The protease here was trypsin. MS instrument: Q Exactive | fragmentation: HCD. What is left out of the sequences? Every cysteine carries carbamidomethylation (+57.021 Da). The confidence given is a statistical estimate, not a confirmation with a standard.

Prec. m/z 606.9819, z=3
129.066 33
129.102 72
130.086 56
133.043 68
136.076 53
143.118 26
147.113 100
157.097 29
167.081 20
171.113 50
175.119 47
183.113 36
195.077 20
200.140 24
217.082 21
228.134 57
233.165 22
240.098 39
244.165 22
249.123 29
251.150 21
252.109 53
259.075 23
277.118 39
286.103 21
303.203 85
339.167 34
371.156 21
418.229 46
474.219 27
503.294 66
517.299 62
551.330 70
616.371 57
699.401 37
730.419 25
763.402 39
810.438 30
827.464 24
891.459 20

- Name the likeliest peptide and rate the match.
  - LGSSEVQQVQM(+15.99)VVDGVK (confidence 99%)

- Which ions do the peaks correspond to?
  y1-H2O = 129.102; y1-NH3 = 130.086; a2 = 143.118; y1 = 147.113; b2 = 171.113; y3 = 303.203; y4 = 418.229; b5 = 474.219; y5 = 517.299; y6 = 616.371; y7-CH4SO = 699.401; y7 = 763.402; y8-CH4SO = 827.464; y8 = 891.459

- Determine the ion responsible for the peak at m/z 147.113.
  You are looking at y1 at m/z 147.113, which corresponds to the last residue (K), charge 1+.